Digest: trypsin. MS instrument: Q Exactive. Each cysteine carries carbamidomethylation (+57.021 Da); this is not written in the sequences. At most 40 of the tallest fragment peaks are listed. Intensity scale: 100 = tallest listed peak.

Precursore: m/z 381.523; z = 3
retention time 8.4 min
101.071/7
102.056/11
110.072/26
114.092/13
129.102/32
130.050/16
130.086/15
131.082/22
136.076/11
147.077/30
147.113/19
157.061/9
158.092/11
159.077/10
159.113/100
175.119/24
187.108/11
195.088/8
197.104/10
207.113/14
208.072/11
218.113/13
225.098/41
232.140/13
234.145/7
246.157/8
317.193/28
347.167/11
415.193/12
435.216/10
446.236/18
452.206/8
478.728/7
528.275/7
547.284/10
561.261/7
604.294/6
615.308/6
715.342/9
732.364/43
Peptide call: SVSHGQTEAAR
Estimated confidence: 0.99
Could also be: none close
Calculated monoisotopic mass: 1141.5476 Da; Matched intensity: 57%; Bond coverage: 8 of 10; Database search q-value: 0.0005; Neutral mass: 1141.547 Da; Order taken from the database: S1-V2, G5-Q6
Annotated peaks:
101.07 → immonium Q
102.06 → immonium E
110.07 → immonium H
158.09 → y1-NH3
159.11 → a2
175.12 → y1
187.11 → b2
195.09 → internal HG
197.10 → internal SH-CO
225.10 → internal SH
246.16 → y2
317.19 → y3
435.22 → y8++
446.24 → y4
478.73 → y9++
547.28 → y5
715.34 → y7-NH3
732.36 → y7